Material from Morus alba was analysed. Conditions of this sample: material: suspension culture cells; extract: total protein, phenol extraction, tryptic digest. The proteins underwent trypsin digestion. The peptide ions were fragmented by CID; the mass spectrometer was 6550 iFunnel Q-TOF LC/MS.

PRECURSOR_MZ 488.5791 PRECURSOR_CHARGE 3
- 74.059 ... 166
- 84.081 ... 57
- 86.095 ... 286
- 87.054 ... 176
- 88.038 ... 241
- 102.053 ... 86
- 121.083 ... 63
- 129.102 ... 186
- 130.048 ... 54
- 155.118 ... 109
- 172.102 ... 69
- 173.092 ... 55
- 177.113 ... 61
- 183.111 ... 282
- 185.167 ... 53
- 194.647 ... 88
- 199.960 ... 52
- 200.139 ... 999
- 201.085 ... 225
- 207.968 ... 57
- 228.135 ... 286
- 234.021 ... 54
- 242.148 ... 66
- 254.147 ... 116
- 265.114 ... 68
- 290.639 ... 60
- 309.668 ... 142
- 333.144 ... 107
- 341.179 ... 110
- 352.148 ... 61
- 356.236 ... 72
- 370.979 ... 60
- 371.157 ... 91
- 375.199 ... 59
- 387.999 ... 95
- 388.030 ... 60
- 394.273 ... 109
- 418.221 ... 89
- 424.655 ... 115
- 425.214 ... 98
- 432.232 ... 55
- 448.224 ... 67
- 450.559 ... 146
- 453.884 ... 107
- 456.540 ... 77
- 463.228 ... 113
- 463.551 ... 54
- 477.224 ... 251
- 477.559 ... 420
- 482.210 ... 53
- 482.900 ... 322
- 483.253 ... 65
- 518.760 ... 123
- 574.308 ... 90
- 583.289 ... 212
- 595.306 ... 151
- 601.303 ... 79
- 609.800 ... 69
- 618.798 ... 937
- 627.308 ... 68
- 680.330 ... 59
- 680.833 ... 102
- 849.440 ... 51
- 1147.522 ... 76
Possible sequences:
1) NLAESTTEDDLKK (highly likely)
Chemical formula: C60H102N16O26; Theoretical neutral mass: 1462.7151 Da; Share of listed intensity explained: 50%; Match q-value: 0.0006
Ions assigned: 74.059 (y1^2+) | 84.081 (immonium K-17) | 86.095 (immonium L/I) | 87.054 (a1) | 88.038 (immonium D) | 102.053 (immonium E) | 129.102 (y1-18) | 173.092 (int(AE-28)) | 194.647 (y3^2+) | 200.139 (a2) | 201.085 (int(AE)) | 228.135 (b2) | 482.900 (p-17^3+) | 518.760 (y9^2+) | 583.289 (y10^2+) | 609.800 (y11-18^2+) | 618.798 (y11^2+)